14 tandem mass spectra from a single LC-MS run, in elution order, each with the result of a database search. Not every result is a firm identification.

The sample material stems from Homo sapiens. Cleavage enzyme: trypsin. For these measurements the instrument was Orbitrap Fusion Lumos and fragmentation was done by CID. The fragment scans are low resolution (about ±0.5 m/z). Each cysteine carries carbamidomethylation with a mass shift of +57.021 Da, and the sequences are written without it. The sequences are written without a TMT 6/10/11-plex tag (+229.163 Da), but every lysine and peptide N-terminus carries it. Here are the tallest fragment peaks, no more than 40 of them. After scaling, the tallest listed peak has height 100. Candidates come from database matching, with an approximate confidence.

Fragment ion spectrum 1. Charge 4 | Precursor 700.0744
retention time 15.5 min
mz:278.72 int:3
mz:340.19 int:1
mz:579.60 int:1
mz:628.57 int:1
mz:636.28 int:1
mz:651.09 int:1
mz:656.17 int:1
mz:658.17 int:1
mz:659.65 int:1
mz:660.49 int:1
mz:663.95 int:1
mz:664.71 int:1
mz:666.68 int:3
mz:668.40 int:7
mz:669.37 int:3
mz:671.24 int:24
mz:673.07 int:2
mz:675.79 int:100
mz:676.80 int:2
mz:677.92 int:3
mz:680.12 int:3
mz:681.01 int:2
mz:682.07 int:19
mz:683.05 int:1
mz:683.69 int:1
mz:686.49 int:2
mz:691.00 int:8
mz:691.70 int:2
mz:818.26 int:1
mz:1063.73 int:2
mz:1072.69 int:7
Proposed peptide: none found

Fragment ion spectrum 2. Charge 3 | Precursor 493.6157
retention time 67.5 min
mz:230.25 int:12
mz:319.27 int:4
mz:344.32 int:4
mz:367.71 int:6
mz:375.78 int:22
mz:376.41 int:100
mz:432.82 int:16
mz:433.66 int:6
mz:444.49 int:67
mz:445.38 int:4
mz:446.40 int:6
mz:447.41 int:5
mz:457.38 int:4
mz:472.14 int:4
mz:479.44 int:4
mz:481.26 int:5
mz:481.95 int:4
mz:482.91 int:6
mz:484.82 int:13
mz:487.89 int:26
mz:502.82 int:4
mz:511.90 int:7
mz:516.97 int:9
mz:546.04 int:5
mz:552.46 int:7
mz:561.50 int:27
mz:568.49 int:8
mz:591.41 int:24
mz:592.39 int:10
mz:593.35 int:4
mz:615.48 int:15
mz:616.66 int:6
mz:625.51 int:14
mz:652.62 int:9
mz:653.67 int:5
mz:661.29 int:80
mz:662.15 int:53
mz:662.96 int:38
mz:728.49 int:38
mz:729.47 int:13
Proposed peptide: NIGVDNPAAK + a sodium ion in place of a proton (+21.982 Da) (site open) 90%
Fragment assignments:
344.32  b1
375.78  b5^2
376.41  y1
432.82  b6^2
457.38  b2
481.26  b7^2
487.89  parent-H2O^3
511.90  y8^2
516.97  b8^2
552.46  b9^2
568.49  y9^2
615.48  y4
616.66  y4+i

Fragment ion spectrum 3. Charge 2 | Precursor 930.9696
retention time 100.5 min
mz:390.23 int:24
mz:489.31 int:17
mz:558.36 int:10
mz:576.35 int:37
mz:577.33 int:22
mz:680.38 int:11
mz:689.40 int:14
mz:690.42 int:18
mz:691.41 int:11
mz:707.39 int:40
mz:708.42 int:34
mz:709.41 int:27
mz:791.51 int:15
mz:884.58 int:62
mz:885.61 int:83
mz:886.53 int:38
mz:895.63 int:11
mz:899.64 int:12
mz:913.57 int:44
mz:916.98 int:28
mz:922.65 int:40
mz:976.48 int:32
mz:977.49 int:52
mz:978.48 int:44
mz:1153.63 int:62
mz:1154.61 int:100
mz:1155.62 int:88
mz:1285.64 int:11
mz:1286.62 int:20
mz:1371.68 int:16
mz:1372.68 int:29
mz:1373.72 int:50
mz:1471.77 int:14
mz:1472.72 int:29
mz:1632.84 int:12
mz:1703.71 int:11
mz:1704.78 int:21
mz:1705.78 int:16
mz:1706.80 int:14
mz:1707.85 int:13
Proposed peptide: CVSMPGDISGLQGGPR isolated at M+1 90%
Mods: only the fixed ones
Fragment assignments:
390.23  b1
489.31  b2
558.36  b3-H2O
576.35  b3
689.40  b4-H2O
707.39  b4
884.58  y9
976.48  b7
1153.63  y12
1371.68  y14

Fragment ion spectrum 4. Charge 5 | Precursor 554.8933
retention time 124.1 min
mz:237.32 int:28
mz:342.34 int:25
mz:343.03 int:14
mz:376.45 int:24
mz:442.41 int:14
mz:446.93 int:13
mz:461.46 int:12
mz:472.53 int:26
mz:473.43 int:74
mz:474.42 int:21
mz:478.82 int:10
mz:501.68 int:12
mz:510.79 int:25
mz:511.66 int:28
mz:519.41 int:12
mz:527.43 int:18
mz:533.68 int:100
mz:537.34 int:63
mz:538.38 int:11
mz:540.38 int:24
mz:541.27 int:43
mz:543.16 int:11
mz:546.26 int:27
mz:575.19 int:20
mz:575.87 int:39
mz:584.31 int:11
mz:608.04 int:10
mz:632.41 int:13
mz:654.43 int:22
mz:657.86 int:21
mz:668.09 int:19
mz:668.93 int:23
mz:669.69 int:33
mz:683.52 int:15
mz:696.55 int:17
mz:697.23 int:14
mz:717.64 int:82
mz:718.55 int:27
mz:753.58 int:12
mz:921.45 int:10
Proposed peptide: ECICEVEGQVPCPSLVPLPK isolated at M+1 90%
Mods: only the fixed ones
Fragment assignments:
237.32  y2^2
342.34  y4^2
376.45  y1
473.43  y2
474.42  y2+i
519.41  b2
632.41  b3
668.93  y10^2
683.52  y4
717.64  b10^2
921.45  b5

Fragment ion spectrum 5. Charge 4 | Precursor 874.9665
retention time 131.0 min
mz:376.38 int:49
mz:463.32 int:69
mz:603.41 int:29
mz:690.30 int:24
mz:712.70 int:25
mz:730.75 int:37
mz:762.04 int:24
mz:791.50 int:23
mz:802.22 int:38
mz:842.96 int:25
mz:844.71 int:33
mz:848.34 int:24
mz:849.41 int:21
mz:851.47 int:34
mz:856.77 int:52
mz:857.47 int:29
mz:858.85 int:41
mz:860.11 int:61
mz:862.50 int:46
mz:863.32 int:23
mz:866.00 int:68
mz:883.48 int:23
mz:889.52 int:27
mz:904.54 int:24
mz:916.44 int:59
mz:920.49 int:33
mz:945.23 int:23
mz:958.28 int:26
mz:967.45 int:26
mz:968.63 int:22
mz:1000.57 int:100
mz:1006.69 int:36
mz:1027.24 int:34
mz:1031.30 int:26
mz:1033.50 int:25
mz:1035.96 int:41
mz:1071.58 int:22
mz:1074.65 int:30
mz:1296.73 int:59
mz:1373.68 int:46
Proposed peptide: SISVTSLSASDLDGGTGSELHHFPPTSPLK isolated at M+1 55%; else anything else 45%
Fragment assignments:
376.38  y1
860.11  y13^2
889.52  b17^2 or a7
967.45  y16^2

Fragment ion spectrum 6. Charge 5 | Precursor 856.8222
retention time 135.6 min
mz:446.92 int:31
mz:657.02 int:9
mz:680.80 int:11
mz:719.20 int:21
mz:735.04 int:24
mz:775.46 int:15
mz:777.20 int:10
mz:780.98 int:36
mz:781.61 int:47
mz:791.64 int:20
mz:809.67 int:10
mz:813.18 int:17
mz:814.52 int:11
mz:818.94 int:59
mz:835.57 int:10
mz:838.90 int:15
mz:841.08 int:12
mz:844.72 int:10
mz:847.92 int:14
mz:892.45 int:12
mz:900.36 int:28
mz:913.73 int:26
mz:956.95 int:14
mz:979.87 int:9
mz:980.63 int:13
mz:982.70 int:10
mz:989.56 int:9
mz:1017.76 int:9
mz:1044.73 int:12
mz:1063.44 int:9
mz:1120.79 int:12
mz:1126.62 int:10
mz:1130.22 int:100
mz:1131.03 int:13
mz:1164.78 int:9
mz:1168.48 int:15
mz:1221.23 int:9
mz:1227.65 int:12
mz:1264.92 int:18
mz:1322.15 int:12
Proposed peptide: AQPNHDPNTHHCLCGADADLIMLGLATHEPNFTIIR isolated at M+1 85%; else anything else 15%
Mods: only the fixed ones
Fragment assignments:
446.92  b6^2
735.04  y13^2
780.98  b19^3
791.64  y14^2
818.94  b20^3
892.45  b6
900.36  b22^3
913.73  y16^2
989.56  y8 or b7
1063.44  y19^2
1120.79  y20^2
1126.62  y9
1130.22  y30^3
1168.48  y31^3
1227.65  y10 or b20^2
1264.92  y23^2

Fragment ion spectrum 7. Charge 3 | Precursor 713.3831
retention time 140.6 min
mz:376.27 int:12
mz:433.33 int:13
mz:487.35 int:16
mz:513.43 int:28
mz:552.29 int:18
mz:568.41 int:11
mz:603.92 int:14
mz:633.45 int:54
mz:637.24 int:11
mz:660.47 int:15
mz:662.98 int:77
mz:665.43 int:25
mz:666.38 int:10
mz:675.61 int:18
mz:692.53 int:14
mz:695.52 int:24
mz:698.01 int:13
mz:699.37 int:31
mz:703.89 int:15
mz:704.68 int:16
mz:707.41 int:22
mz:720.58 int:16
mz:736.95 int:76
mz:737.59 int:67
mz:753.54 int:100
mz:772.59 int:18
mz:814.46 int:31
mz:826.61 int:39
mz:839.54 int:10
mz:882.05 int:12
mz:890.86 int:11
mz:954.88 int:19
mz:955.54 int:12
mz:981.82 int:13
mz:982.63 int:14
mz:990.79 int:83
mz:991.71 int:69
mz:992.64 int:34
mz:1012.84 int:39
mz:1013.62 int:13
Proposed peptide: no confident match

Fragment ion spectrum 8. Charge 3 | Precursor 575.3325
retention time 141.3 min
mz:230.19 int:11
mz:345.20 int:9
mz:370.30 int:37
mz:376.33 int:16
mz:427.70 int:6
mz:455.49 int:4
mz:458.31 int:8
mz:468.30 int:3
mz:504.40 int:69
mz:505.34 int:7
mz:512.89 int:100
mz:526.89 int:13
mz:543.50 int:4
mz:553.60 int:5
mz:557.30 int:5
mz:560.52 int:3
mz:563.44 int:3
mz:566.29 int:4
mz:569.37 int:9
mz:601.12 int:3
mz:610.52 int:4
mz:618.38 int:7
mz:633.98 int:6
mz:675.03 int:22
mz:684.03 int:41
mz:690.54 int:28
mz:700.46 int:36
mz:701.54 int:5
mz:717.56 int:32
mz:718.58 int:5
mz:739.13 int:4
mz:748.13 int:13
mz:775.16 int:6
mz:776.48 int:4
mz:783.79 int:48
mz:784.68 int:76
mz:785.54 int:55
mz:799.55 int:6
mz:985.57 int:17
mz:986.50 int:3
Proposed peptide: unidentified

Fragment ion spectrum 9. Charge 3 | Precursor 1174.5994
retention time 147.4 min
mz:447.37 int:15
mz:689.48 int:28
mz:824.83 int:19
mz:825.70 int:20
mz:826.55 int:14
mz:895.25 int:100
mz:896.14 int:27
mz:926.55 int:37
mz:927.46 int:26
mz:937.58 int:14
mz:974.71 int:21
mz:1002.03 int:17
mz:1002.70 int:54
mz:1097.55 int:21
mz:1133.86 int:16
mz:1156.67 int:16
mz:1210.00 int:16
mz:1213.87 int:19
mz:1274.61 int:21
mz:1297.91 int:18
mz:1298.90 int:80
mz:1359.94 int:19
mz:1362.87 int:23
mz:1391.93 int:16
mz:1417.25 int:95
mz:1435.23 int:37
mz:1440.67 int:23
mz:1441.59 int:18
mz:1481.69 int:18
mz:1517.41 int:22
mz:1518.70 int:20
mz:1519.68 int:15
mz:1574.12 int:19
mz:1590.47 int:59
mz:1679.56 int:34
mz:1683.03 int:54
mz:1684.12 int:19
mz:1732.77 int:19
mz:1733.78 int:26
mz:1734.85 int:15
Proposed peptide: unidentified

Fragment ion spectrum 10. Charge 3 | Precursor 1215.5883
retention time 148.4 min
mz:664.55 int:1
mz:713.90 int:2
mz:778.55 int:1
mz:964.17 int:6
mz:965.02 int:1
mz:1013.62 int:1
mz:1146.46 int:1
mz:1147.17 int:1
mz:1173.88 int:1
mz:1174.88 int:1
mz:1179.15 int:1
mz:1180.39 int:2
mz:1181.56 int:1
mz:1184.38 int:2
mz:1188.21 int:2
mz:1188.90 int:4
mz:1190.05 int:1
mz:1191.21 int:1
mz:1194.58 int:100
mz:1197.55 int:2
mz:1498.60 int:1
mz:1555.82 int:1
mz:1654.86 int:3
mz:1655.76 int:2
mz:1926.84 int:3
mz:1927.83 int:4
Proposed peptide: FSGTNVETDFVEVPSQM[Oxidation]LENWVWDVDSLR 50%; else anything else 50%
Fragment assignments:
964.17  b7
965.02  b7+i
1180.39  b9
1181.56  b9+i
1654.86  b13
1655.76  b13+i

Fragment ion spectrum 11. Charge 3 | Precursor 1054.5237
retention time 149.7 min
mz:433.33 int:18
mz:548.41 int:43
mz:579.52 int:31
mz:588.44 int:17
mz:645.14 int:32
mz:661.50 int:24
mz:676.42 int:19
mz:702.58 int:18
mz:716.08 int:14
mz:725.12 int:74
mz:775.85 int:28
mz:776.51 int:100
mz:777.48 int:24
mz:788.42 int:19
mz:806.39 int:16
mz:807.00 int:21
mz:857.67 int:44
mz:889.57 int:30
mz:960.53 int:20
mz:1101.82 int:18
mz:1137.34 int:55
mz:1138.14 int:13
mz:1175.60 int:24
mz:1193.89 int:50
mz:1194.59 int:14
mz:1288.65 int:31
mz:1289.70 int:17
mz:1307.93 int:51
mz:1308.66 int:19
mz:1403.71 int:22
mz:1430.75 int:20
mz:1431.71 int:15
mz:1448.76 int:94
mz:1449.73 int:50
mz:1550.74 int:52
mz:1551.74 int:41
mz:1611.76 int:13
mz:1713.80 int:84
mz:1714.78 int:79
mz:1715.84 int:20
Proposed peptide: LMSDPDSSIIDFYPEDFAIDLN[Deamidated]GK 98%
Mods: deamidation on N22
Mass error: -2.4 ppm
Fragment assignments:
433.33  y2
548.41  y3
588.44  b9^2
661.50  y4
676.42  b4 or y10^2
702.58  b11^2
725.12  y11^2
775.85  b12^2
776.51  y5
777.48  y5+i
806.39  y12^2
857.67  b13^2
889.57  y6
960.53  y7
1101.82  b17^2
1137.34  b18^2 or y18^2
1175.60  b9
1193.89  b19^2
1288.65  b10
1289.70  b10+i
1307.93  b21^2
1403.71  b11
1430.75  y11-H2O
1448.76  y11
1449.73  y11+i
1550.74  b12
1551.74  b12+i
1611.76  y12
1713.80  b13
1714.78  b13+i

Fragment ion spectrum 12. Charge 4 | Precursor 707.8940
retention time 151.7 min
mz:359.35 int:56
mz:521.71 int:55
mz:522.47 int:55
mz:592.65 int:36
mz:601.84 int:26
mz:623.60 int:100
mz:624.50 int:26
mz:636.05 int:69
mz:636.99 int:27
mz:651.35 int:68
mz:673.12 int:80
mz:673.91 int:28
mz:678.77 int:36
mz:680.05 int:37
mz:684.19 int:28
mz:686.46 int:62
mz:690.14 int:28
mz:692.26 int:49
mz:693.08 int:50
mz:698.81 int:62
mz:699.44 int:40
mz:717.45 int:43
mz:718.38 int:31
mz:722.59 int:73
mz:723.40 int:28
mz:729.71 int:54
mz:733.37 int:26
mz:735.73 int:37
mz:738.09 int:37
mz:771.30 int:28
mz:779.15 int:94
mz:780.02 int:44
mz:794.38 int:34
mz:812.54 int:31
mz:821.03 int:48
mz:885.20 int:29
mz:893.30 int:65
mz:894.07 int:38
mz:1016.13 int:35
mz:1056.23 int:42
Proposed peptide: M[Oxidation]VEEIGVELVVLDLPDLPEDK isolated at M+2 60%; else anything else 40%
Fragment assignments:
673.12  b10^2
692.26  y10^2
717.45  y4
722.59  b11^2
733.37  y11-NH3^2 or y11-H2O^2
779.15  b12^2
893.30  b14^2

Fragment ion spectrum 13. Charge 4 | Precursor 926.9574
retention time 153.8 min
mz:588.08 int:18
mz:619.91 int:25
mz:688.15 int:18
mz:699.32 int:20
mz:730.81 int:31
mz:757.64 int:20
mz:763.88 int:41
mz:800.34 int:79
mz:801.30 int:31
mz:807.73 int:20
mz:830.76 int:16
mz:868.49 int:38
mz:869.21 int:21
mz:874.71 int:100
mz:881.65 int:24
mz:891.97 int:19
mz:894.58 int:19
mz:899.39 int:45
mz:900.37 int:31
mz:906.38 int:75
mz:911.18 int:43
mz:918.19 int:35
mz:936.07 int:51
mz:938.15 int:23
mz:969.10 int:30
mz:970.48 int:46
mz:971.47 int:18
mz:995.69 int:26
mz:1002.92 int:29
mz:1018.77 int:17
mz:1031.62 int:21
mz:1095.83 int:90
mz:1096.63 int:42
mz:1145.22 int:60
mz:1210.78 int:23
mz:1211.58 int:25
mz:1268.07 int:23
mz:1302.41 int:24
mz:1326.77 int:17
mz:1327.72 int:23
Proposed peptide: KMDLIDLEDETIDAEVMNSLAVTM[Oxidation]DDFR isolated at M+1 85%; else anything else 15%
Mods: oxidation on M24
Fragment assignments:
588.08  b6^2
699.32  y5
800.34  y6
801.30  y6+i
881.65  b11^2
899.39  y7
900.37  y7+i
938.15  b12^2
970.48  y8
971.47  y8+i
995.69  b13^2
1095.83  b15^2
1145.22  b16^2
1210.78  b17^2
1268.07  b18^2
1302.41  b19-H2O^2

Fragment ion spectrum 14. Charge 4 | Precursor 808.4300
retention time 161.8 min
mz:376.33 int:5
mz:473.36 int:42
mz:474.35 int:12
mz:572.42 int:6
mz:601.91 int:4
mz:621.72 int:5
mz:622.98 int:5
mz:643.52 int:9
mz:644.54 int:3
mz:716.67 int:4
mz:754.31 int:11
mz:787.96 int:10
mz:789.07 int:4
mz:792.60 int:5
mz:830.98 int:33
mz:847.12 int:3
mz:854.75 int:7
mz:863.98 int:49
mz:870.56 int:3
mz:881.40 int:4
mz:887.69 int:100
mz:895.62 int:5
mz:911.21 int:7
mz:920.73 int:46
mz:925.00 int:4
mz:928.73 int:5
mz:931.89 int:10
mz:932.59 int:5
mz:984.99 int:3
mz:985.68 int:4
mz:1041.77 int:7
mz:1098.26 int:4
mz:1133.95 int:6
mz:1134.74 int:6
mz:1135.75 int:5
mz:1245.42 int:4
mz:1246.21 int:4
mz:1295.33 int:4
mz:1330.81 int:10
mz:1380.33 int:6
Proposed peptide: unknown